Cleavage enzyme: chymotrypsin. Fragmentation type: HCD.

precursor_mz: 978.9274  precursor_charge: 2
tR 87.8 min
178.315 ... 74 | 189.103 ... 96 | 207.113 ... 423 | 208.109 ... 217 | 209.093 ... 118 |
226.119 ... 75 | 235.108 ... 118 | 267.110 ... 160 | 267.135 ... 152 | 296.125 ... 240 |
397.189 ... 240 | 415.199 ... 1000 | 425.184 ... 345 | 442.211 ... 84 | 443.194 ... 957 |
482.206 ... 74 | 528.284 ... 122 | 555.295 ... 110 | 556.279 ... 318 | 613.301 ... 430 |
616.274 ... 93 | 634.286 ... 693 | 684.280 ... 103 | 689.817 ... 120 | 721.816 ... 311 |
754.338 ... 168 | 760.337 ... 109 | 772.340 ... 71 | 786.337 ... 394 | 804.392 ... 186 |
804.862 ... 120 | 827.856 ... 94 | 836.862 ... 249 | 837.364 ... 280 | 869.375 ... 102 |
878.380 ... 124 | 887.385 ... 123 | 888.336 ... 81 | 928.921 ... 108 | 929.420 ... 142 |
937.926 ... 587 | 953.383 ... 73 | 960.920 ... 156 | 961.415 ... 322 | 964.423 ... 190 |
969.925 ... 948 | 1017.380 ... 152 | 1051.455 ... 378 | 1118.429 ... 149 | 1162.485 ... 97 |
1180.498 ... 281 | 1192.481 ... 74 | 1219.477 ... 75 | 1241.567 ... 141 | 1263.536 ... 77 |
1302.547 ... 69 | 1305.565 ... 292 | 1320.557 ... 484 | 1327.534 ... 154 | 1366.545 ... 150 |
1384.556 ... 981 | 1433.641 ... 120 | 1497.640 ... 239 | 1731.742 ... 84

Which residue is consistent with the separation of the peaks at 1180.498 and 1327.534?
Taking the difference yields 147.036, in agreement with methionine (M) with oxidation, residue mass 147.035.

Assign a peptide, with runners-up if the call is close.
QPSFLGM[Oxidation]ESC[Carbamidomethyl]GIHETTF (99%)

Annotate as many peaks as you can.
internal-SF-CO = 207.113, b2-H2O = 208.109, b2-NH3 = 209.093, b2 = 226.119, internal-SF = 235.108, internal-HE = 267.110, y2 = 267.135, b3-NH3 = 296.125, b4-H2O = 442.211, b4-NH3 = 443.194, b5-H2O = 555.295, b5-NH3 = 556.279, b6-NH3 = 613.301, y5-H2O = 616.274, y5 = 634.286, b13-H2O^2 = 721.816, b7-NH3 = 760.337, b14-H2O^2 = 786.337, y7 = 804.392, b15-H2O^2 = 836.862, b15-H2O^2 iso1 = 837.364, b16-H2O^2 = 887.385, y8 = 964.423, p-H2O^2 = 969.925, y9 = 1051.455, y10-H2O = 1162.485, y10 = 1180.498, b11-H2O = 1192.481, y11-CH4SO = 1263.536, b12-H2O = 1305.565, y12-CH4SO = 1320.557, y11 = 1327.534, y12-H2O = 1366.545, y12 = 1384.556, y13-CH4SO = 1433.641, y13 = 1497.640, y15 = 1731.742

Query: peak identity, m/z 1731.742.
Peak at m/z 1731.742, assigned y15: the last 15 residues (SFLGMESCGIHETTF), charge 1+.